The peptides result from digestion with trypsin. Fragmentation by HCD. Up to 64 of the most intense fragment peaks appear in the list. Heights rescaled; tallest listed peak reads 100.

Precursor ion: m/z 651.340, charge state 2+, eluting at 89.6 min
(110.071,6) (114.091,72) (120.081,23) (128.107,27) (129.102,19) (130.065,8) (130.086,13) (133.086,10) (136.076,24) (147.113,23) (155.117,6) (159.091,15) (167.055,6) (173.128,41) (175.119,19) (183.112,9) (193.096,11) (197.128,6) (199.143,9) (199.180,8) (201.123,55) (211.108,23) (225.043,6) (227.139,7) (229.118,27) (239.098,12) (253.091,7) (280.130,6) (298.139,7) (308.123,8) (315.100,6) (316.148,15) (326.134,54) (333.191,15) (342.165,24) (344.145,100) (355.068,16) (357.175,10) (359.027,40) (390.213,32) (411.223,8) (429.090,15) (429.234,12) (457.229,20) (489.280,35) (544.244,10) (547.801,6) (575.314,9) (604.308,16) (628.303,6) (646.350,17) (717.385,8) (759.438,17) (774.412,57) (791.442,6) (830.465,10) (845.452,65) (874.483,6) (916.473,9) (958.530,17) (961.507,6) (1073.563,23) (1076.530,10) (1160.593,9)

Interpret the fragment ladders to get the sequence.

From precursor m/z 651.340 and charge 2+, the neutral mass comes to 1300.665 Da.

y-ion series, C-terminus onward, starting at 19.018 (water plus a proton):
y1 147.113: +128.095 = K
y2 333.191: +186.078 = W
y3 390.213: +57.022 = G
y4 489.280: +99.067 = V
y5 604.308: +115.028 = D
y6 717.385: +113.077 = L/I
y7 774.412: +57.027 = G
y8 845.452: +71.040 = A
y9 958.530: +113.078 = L/I
y10 1073.563: +115.033 = D
y11 1160.593: +87.030 = S
From the last y ion up to MH+: 141.08 = V with the terminal +42.01

b series, N-terminal end first, starting from the mass of a proton (1.007):
b2 229.118: +228.111 = possibly D + L/I, or E + V, or M + P (order not shown)
b3 344.145: +115.027 = D
b4 457.229: +113.084 = L/I

The peptide that matches is (ac)-VSDLAGLDVGWK, with a calculated mass of 1300.666 Da. The mass differences alone cannot distinguish L from I.

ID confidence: high, 90%
Fragment matches:
- a1, 114.091
- y1-H2O, 129.102
- y1-NH3, 130.086
- y1, 147.113
- W immonium, 159.091
- a2, 201.123
- b2-H2O, 211.108
- b2, 229.118
- a3, 316.148
- b3-H2O, 326.134
- y2, 333.191
- b3, 344.145
- DLAG internal, 357.175
- y3, 390.213
- a4, 429.234
- b4, 457.229
- y4, 489.280
- y5, 604.308
- y6, 717.385
- y7, 774.412
- y8, 845.452
- y9, 958.530
- y10, 1073.563
- y11, 1160.593